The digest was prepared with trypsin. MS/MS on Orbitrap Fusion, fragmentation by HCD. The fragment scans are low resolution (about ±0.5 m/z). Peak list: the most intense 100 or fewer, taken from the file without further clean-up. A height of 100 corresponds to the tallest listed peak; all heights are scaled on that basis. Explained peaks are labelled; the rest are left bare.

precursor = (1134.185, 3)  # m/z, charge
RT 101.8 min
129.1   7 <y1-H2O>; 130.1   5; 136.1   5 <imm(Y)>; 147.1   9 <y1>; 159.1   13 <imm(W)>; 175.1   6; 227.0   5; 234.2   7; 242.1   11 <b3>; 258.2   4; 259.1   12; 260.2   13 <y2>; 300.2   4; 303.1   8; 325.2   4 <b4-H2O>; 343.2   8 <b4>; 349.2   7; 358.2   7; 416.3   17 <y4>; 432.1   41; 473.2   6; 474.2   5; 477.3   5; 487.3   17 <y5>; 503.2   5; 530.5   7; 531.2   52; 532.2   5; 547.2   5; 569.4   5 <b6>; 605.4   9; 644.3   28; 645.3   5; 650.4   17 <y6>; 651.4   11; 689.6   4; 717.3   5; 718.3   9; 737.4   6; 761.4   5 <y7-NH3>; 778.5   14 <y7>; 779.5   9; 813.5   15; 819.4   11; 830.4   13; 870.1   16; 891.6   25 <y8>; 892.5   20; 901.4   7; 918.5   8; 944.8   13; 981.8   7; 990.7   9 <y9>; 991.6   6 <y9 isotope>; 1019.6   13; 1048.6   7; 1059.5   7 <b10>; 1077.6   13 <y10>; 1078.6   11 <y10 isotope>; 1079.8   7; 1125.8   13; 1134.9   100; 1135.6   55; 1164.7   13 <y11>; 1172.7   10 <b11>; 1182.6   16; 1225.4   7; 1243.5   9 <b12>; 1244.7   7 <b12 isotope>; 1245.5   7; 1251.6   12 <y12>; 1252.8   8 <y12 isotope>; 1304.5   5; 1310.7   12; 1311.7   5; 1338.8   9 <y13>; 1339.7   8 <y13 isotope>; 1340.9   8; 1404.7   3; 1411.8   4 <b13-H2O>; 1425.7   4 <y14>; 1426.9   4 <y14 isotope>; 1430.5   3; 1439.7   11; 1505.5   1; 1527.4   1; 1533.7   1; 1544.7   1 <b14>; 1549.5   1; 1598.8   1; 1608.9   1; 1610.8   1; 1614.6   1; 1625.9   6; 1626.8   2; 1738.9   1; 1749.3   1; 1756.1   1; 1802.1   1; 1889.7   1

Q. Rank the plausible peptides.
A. LGATPEMDEDLAWDSDNDSSSSSVLQYAGVLK
Posterior probability: 99%
Could also be: nothing close

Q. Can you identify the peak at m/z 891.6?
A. Ion y8 is the peak at m/z 891.6: the last 8 residues (LQYAGVLK), charge 1+.

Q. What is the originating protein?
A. Uncharacterized protein C19orf47 homolog (Q8R3Y5), residues 255 to 286 (not unique: other genes encoding it, 1).

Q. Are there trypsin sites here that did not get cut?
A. It has none.